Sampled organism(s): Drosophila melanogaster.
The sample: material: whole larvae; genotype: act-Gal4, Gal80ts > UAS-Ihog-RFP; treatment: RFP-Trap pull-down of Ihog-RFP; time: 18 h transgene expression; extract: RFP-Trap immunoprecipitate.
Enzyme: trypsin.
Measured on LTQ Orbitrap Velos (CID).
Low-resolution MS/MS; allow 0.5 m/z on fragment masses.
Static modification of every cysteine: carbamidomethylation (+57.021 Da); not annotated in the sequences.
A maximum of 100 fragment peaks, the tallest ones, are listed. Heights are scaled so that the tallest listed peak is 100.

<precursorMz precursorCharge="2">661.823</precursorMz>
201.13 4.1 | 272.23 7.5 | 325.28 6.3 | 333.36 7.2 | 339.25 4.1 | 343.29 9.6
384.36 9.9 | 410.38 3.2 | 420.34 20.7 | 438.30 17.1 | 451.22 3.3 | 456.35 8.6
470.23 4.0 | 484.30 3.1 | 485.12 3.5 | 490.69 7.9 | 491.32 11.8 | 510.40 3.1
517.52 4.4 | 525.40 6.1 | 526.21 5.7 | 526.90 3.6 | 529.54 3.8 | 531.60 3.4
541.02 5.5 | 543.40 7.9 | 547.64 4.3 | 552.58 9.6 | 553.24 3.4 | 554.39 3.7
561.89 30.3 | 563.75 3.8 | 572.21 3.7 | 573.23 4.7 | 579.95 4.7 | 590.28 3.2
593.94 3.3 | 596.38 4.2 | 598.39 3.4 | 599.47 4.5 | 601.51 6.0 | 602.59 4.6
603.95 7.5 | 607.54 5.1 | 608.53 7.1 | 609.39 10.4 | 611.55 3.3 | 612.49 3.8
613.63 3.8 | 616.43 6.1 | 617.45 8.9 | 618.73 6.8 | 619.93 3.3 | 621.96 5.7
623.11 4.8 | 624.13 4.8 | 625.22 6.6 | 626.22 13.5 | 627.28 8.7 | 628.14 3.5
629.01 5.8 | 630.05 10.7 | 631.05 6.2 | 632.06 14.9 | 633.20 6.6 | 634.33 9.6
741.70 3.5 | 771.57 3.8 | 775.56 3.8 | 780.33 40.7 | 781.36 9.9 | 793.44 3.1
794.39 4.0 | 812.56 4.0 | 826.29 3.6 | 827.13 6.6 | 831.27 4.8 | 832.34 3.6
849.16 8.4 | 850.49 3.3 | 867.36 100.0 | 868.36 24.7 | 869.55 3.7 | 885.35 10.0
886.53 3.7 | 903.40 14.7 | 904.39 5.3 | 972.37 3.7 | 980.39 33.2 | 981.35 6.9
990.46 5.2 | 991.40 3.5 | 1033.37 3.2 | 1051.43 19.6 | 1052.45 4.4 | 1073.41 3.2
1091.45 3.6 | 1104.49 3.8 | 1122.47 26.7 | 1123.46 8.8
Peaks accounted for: y4 at 420.34 | y5 +A at 491.32 | y7 +EC at 780.33 | y8 +S at 867.36 | y9 +L at 980.39 | y10 +A at 1051.43 | y11 +A at 1122.47 | y11 2+ at 561.89 | b2 +TV at 201.13 | b3 +A at 272.23 | b4 +A at 343.29 | b5 +L at 456.35 | b6 +S at 543.40 | b9 +ECA at 903.40 | b10 +S at 990.46 | b11 +T at 1091.45 | y6-NH3 at 634.33 | y11-H2O at 1104.49 | b4-H2O at 325.28 | b5-H2O at 438.30 | b6-H2O at 525.40 | b9-H2O at 885.35 | b10-H2O at 972.37 | b11-H2O at 1073.41 | y7 isotope at 781.36 | y8 isotope at 868.36 | b9-H2O isotope at 886.53 | b9 isotope at 904.39 | y9 isotope at 981.35 | b10 isotope at 991.40 | y10 isotope at 1052.45 | y11 isotope at 1123.46
Assignment: TVAALSECASTGR
P(correct): 99%
Mods: only the fixed ones | Formula: C52H91N17O21S | Theoretical neutral mass: 1321.6296 Da | Explained intensity: 57% | Backbone bonds with an ion: 9 of 12 | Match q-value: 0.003 | Order not fixed by the main ion series: T1-V2, E7-C8, G12-R13